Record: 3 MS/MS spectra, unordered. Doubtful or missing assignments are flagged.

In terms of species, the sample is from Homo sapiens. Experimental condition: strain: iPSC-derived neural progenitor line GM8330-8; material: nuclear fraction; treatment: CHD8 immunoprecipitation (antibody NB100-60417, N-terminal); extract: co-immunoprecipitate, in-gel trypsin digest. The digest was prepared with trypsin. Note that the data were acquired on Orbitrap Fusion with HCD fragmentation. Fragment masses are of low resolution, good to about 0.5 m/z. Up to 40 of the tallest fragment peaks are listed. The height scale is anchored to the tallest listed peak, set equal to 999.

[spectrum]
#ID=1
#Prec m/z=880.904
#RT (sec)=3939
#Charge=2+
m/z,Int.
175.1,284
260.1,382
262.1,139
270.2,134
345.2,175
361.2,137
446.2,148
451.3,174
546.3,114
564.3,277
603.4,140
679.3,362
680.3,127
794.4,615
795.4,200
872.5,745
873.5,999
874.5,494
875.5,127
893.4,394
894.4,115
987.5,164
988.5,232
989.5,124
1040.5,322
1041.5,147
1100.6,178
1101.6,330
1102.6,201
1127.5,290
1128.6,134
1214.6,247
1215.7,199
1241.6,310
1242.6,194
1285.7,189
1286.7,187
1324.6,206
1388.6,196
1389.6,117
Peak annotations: -
Peptide call: unassigned
Observed mass: 1759.793 Da

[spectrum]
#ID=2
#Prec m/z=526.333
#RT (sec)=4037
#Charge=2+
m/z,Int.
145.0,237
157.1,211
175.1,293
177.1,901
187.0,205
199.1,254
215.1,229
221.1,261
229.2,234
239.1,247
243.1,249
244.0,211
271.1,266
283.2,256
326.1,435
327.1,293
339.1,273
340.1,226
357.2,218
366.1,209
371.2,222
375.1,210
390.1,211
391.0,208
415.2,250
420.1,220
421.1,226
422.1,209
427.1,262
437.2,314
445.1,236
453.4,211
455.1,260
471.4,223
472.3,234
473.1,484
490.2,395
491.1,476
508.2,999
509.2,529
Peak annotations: -
Peptide call: none found
Observed mass: 1050.651 Da

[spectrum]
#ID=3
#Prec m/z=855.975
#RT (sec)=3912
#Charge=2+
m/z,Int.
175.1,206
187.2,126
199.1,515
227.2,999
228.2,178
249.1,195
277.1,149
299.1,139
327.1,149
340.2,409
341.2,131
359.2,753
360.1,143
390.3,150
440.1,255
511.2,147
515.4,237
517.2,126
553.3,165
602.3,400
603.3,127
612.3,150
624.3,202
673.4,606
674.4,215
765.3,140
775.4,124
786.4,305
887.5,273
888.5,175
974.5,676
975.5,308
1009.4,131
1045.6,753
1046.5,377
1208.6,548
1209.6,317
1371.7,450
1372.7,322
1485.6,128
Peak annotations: -
Peptide call: no peptide assigned
Observed mass: 1709.935 Da